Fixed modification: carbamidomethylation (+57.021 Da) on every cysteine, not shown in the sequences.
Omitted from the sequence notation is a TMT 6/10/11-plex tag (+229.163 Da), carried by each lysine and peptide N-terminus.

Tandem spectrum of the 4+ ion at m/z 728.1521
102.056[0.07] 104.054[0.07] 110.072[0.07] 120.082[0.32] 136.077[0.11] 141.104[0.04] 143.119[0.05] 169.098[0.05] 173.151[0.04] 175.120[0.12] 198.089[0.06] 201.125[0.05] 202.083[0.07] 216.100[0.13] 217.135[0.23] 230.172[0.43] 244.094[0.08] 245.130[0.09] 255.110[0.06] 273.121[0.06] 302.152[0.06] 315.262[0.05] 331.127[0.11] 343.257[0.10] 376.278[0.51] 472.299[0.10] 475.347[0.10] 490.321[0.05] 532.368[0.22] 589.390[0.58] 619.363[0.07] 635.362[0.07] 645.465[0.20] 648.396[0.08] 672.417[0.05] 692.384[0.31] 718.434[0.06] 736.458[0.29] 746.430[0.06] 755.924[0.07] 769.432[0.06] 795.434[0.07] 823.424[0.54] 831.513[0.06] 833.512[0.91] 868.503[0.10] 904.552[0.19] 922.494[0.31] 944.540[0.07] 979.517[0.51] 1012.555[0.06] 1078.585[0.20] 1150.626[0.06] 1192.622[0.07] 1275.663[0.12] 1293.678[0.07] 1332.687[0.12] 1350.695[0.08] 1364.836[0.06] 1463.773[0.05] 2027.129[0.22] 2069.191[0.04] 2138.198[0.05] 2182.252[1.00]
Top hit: LEYGMVGVNTGLISNEVAPFGGVK (confidence 0.99)
Mods: only the fixed ones
Precursor mass error: +0.6 ppm
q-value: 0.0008
Source protein: NADP-dependent succinate-semialdehyde dehydrogenase I (gabD3, Q0K100)
Position in protein: 432-455
Peak assignments:
102.056	E immonium
104.054	M immonium
120.082	F immonium
136.077	Y immonium
141.104	internal-AP-CO
169.098	internal-AP
198.089	internal-NT-H2O
201.125	internal-IS
202.083	internal-SN
216.100	internal-NT
217.135	internal-PF-CO
230.172	cleaved tag
244.094	internal-NE
245.130	internal-PF
255.110	internal-NTG-H2O
273.121	internal-NTG
302.152	internal-PFG
315.262	a1
331.127	internal-SNE
343.257	b1
376.278	y1
472.299	b2
475.347	y2
532.368	y3
589.390	y4
635.362	b3
692.384	b4
736.458	y5
795.434	a5
823.424	b5
833.512	y6
904.552	y7
922.494	b6
979.517	b7
1078.585	b8
1192.622	b9
1275.663	b10-H2O
1293.678	b10
1332.687	b11-H2O
1350.695	b11
1463.773	b12

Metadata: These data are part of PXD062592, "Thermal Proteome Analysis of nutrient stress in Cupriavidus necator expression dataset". The analysed material came from Cupriavidus necator H16. Recorded for this sample: strain: H16; material: cells. The enzyme used for digestion was trypsin. MS/MS acquired on Q Exactive. The software merged each recognised isotope cluster into one peak at charge 1.